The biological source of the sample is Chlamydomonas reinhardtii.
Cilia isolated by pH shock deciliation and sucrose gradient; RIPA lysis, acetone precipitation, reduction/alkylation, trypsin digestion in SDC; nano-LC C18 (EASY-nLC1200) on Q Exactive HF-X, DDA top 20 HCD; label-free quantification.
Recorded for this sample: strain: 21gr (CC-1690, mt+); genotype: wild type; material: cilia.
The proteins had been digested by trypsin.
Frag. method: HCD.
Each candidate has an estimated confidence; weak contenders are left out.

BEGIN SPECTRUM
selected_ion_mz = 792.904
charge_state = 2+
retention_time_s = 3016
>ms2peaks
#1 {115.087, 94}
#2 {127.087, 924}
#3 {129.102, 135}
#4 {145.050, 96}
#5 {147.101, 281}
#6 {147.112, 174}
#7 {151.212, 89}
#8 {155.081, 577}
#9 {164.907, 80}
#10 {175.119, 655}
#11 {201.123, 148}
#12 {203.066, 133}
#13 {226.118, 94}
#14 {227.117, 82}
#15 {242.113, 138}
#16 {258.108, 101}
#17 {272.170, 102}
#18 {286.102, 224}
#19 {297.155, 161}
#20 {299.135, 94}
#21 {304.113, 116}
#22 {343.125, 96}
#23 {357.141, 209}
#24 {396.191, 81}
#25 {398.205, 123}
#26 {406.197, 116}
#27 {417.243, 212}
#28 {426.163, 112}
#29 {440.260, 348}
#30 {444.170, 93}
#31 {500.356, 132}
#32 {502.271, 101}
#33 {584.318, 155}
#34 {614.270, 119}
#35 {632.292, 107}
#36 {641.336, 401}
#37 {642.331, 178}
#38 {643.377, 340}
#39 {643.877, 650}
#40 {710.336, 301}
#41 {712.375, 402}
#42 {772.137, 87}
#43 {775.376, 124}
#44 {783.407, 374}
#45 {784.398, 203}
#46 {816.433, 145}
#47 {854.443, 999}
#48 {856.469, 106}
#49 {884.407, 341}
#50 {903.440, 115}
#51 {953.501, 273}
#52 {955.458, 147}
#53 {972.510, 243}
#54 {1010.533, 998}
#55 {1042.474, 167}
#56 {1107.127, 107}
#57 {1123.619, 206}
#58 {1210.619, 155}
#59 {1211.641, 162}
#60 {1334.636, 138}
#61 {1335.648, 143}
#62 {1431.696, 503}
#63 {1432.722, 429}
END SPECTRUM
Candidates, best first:
  SDTASLGVAAAGGSPAPR, probability 0.99
Matched intensity: 43%
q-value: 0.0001
Source protein: PLAT domain-containing protein (CHLRE_03g166800v5, A0A2K3DWS6)
Species: Chlamydomonas reinhardtii
Stretches of unproven order: S1-D2, A4-S5, G13-S14, P15-A16
Annotation: {"175.119": "y1", "272.170": "y2", "440.260": "y4", "584.318": "y6", "641.336": "y7", "712.375": "y8", "783.407": "y9", "854.443": "y10", "953.501": "y11", "1010.533": "y12", "1123.619": "y13", "203.066": "b2", "304.113": "b3", "632.292": "b7", "286.102": "b3-H2O", "357.141": "b4-H2O", "444.170": "b5-H2O", "614.270": "b7-H2O", "784.398": "p-NH3++", "201.123": "internal SL", "242.113": "internal GSP", "299.135": "internal GGSP"}